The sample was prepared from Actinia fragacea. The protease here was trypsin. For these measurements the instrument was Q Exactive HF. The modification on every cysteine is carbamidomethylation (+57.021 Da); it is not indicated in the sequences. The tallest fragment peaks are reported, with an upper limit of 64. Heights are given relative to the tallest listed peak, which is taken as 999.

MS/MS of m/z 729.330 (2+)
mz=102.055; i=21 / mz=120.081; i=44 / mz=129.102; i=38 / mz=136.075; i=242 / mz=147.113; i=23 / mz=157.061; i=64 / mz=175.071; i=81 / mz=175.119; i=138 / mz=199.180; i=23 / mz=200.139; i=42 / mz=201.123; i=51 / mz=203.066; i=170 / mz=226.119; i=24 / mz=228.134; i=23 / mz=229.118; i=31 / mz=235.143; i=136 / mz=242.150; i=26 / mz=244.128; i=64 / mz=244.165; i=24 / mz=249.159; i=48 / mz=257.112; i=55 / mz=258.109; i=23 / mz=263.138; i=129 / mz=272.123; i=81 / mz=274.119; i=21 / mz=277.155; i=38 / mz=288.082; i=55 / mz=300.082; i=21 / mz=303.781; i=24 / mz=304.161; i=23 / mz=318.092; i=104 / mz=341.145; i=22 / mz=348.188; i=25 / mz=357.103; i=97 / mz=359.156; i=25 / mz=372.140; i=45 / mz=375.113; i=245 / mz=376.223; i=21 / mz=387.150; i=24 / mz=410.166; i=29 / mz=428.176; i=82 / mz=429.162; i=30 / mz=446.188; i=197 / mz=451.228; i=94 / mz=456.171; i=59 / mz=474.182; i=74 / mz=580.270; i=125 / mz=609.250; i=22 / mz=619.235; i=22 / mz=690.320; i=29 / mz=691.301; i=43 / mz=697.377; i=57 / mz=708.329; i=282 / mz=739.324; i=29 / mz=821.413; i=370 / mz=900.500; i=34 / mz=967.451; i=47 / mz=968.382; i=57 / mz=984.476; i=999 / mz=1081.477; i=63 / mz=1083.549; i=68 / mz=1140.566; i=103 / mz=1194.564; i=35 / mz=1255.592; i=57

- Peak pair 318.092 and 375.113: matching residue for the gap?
  The residue mass of glycine (G) is 57.021, which matches the gap of 57.021.

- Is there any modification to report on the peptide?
  No, nothing to report.

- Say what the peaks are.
  y(1)+	175.119
y(2)+	304.161
y(3)+	451.228
y(4)+	580.270
y(5)+	708.329
y(6)+	821.413
y(7)+	984.476
y(8)+	1083.549
y(9)+	1140.566
y(10)+	1255.592
b(2)+	203.066
b(3)+	318.092
b(4)+	375.113
b(5)+	474.182
y(5)-H2O+	690.320
y(5)-NH3+	691.301
y(7)-NH3+	967.451
b(3)-H2O+	300.082
b(4)-H2O+	357.103
b(5)-H2O+	456.171
b(6)-H2O+	619.235
a(2)+	175.071
a(5)+	446.188
VY-CO internal	235.143
LQ internal	242.150
YL-CO internal	249.159
QE internal	258.109
VY internal	263.138
DGV internal	272.123
YL internal	277.155
DDG internal	288.082
VYL internal	376.223
DDGV internal	387.150
immonium E	102.055
immonium F	120.081
immonium Y	136.075

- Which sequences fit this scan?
  - SDDGVYLQEFER (secure, 99%)

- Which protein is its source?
  Uncharacterized protein LOC116290842 (LOC116290842, A0A6P8HFQ7, Actinia tenebrosa), residues 246 to 257.

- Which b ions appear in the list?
  b2, b3, b4 and b5.